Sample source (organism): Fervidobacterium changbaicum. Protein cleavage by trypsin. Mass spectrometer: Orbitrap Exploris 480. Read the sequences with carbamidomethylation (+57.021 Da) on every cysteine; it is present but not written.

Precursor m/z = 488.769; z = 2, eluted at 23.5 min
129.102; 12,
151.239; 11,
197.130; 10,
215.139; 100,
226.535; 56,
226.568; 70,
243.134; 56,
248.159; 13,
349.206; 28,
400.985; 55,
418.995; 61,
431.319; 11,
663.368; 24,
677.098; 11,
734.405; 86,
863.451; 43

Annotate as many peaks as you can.
248.159 → y2
349.206 → y3
663.368 → y6
734.405 → y7
863.451 → y8
243.134 → b2
129.102 → y1-H2O
215.139 → a2

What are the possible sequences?
1. LEASNLTTK, 0.99

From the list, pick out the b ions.
b2.

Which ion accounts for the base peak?
Peak at m/z 215.139, assigned a2: the first 2 residues (LE), charge 1+, minus CO.

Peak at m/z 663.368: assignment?
The identity of the m/z 663.368 peak is y6: the last 6 residues (SNLTTK), charge 1+.